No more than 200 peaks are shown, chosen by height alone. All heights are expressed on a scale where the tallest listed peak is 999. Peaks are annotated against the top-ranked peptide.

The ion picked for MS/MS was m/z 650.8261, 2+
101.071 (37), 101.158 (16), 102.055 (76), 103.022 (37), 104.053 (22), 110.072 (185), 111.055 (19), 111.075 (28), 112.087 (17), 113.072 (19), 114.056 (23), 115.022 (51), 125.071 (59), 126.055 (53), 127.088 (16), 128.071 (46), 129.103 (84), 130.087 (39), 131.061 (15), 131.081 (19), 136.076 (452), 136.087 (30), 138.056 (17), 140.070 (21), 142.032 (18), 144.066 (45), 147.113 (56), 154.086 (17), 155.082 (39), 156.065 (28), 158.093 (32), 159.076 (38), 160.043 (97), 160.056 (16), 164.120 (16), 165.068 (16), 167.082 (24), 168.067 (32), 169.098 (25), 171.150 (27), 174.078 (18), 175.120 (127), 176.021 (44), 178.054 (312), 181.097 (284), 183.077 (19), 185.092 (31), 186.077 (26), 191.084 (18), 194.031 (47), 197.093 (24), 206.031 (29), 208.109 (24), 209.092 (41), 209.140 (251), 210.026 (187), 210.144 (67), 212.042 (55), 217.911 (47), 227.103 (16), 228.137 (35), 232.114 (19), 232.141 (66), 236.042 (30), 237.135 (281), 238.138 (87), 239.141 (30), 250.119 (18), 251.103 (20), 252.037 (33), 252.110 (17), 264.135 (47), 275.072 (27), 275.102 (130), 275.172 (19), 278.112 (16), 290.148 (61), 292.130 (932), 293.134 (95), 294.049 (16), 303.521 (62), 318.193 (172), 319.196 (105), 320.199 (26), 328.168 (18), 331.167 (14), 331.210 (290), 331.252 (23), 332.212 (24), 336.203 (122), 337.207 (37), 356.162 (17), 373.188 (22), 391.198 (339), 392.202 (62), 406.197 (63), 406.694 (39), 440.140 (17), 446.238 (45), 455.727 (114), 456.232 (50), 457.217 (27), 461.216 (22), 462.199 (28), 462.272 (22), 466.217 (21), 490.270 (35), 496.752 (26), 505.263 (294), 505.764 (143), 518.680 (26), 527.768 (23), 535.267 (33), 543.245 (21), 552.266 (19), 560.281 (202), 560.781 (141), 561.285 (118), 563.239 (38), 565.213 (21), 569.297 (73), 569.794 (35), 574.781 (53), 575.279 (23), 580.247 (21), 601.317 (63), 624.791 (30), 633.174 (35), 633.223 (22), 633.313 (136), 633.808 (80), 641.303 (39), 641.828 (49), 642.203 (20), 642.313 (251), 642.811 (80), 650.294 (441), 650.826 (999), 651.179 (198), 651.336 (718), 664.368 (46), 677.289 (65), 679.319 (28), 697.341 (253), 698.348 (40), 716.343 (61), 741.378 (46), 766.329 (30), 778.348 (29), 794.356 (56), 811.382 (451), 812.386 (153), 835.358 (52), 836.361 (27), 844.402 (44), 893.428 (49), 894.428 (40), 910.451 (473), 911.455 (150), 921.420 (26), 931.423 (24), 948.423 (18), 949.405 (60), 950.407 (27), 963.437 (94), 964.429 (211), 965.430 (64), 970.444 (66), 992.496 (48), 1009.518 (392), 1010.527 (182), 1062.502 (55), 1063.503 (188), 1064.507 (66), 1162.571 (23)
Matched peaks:
  175.120 y1
  232.141 y2
  331.210 y3
  446.238 y4
  560.281 y5
  697.341 y6
  811.382 y7
  406.197 y7^2
  910.451 y8
  455.727 y8^2
  1009.518 y9
  505.263 y9^2
  569.297 y10^2
  292.130 b2
  391.198 b3
  490.270 b4
  741.378 b6
  970.444 b8
  535.267 b9^2
  158.093 y1-17
  543.245 y5-17
  679.319 y6-18
  794.356 y7-17
  893.428 y8-17
  992.496 y9-17
  496.752 y9-17^2
  275.102 b2-17
  373.188 b3-18
  264.135 a2
  462.272 a4
  641.828 precursor-18^2
  642.313 precursor-17^2
  650.826 precursor^2
  228.137 int. QV
  252.110 int. NH
  101.071 immonium Q
  110.072 immonium H
  112.087 immonium R-17
  136.076 immonium Y
  111.075 immonium H isotope
  293.134 b2 isotope
  332.212 y3 isotope
  392.202 b3 isotope
  456.232 y8^2 isotope
  505.764 y9^2 isotope
  561.285 y5 isotope
  569.794 y10^2 isotope
  642.811 precursor-17^2 isotope
  698.348 y6 isotope
  812.386 y7 isotope
  894.428 y8-17 isotope
  911.455 y8 isotope
  1010.527 y9 isotope
Assignment: YQVVNHNDVGR - secure, 99%
Formula: C55H85N19O18
Precursor mass error: +4.3 ppm
Share of listed intensity explained: 52%
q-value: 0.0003
Order not shown by the fragments: none

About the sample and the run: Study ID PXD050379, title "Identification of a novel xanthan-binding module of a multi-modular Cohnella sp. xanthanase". Source species: Cohnella sp. Experimental condition: strain: 56 VKM B-36720; genome: JAZDQE000000000; material: culture supernatant (secretome); extract: in-gel tryptic digest. The proteins underwent trypsin digestion. Setup: Q Exactive HF, HCD.